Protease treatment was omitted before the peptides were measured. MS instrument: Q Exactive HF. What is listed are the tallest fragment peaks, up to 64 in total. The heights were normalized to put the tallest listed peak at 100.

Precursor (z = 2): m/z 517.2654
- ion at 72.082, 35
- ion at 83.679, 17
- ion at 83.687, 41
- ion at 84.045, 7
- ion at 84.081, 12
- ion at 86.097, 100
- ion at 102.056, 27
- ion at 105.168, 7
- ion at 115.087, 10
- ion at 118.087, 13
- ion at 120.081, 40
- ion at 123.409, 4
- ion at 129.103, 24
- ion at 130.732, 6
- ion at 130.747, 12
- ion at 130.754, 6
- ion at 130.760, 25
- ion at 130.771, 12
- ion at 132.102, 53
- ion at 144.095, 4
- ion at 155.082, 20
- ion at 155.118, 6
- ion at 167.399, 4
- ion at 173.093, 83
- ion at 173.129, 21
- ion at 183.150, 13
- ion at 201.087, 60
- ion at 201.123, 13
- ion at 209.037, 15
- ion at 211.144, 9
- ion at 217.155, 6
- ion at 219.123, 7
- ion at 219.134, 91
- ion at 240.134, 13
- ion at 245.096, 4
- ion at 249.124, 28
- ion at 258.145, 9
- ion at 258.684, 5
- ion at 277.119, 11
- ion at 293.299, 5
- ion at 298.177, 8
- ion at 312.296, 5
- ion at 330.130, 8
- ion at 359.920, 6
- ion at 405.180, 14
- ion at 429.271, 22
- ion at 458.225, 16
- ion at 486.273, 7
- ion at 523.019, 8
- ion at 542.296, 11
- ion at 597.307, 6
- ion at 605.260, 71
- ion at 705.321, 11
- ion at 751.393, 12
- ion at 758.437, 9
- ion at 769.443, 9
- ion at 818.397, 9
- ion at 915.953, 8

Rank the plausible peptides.
AEEKM[Oxidation]PLSL (99%)

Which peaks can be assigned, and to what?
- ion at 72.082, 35 ?
- ion at 83.679, 17 ?
- ion at 83.687, 41 ?
- ion at 84.045, 7 immonium E-H2O
- ion at 84.081, 12 immonium K-NH3
- ion at 86.097, 100 immonium L/I
- ion at 102.056, 27 immonium E
- ion at 105.168, 7 ?
- ion at 115.087, 10 ?
- ion at 118.087, 13 ?
- ion at 120.081, 40 ?
- ion at 123.409, 4 ?
- ion at 129.103, 24 ?
- ion at 130.732, 6 ?
- ion at 130.747, 12 ?
- ion at 130.754, 6 ?
- ion at 130.760, 25 ?
- ion at 130.771, 12 ?
- ion at 132.102, 53 y1
- ion at 144.095, 4 ?
- ion at 155.082, 20 ?
- ion at 155.118, 6 ?
- ion at 167.399, 4 ?
- ion at 173.093, 83 a2
- ion at 173.129, 21 ?
- ion at 183.150, 13 internal-PL-CO
- ion at 201.087, 60 b2
- ion at 201.123, 13 y2-H2O
- ion at 209.037, 15 ?
- ion at 211.144, 9 internal-PL
- ion at 217.155, 6 ?
- ion at 219.123, 7 ?
- ion at 219.134, 91 y2
- ion at 240.134, 13 internal-EK-H2O
- ion at 245.096, 4 internal-M[Oxidation]P
- ion at 249.124, 28 ?
- ion at 258.145, 9 internal-EK
- ion at 258.684, 5 ?
- ion at 277.119, 11 ?
- ion at 293.299, 5 ?
- ion at 298.177, 8 internal-PLS
- ion at 312.296, 5 ?
- ion at 330.130, 8 b3
- ion at 359.920, 6 ?
- ion at 405.180, 14 internal-EKM[Oxidation]
- ion at 429.271, 22 y4
- ion at 458.225, 16 b4
- ion at 486.273, 7 internal-KM[Oxidation]PL
- ion at 523.019, 8 ?
- ion at 542.296, 11 ?
- ion at 597.307, 6 ?
- ion at 605.260, 71 b5
- ion at 705.321, 11 ?
- ion at 751.393, 12 ?
- ion at 758.437, 9 ?
- ion at 769.443, 9 y7-CH4SO
- ion at 818.397, 9 ?
- ion at 915.953, 8 ?

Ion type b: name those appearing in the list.
b2, b3, b4 and b5.